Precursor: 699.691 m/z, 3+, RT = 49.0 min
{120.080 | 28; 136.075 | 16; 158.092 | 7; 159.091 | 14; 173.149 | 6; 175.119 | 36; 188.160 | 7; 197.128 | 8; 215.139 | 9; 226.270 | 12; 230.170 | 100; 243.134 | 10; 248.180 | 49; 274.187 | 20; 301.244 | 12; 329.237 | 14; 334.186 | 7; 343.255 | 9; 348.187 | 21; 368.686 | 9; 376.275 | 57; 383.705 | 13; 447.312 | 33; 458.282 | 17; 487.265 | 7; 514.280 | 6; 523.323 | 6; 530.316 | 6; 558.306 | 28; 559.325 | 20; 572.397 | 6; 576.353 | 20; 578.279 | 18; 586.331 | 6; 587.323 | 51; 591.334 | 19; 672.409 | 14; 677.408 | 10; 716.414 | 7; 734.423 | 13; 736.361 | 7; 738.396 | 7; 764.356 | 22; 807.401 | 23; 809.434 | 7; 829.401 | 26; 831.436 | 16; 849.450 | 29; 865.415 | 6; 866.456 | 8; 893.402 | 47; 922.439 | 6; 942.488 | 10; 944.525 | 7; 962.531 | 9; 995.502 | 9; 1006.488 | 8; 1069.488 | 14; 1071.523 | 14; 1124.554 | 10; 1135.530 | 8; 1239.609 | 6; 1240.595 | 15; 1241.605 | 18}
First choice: [+229.1629]-M[+15.9949]SGGWELELN[+0.9840]GTEAK[+229.1629] (secure)
Modifications: a TMT 6/10/11-plex tag on the N-terminus, oxidation on M1, deamidation on N10 and a TMT 6/10/11-plex tag on K15
Intensity explained: 46%
Bond coverage: 11 of 14
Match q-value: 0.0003
Source protein: Complement component 1 Q subcomponent-binding protein, mitochondrial (C1QBP, Q07021)
Residues: 105-119
Neutral mass: 2096.051 Da
Order not fixed by the main ion series: M1-G4
Interpreted peaks: 230.170 (whole tag), 376.275 (y1), 893.402 (b6), 447.312 (y2), 849.450 (y6), 829.401 (b6-CH4SO), 764.356 (b5), 559.325 (y3-NH3), 576.353 (y3), 578.279 (b4), 831.436 (y6-H2O), 159.091 (imm(W)), 1071.523 (b8-CH4SO), 734.423 (y5), 942.488 (b7-CH4SO), 677.408 (y4), 962.531 (y7), 1006.488 (b7), 1135.530 (b8), 736.361 (a5), 716.414 (y5-H2O), 944.525 (y7-H2O), 514.280 (b4-CH4SO)

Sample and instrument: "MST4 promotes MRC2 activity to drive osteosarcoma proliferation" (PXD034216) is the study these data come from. Origin (species): Homo sapiens. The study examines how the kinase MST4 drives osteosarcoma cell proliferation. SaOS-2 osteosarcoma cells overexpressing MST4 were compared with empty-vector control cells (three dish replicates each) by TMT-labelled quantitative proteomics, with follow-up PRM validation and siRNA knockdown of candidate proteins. Peptides were produced with trypsin as the protease. The spectra come from Orbitrap Fusion, and fragmentation was by HCD.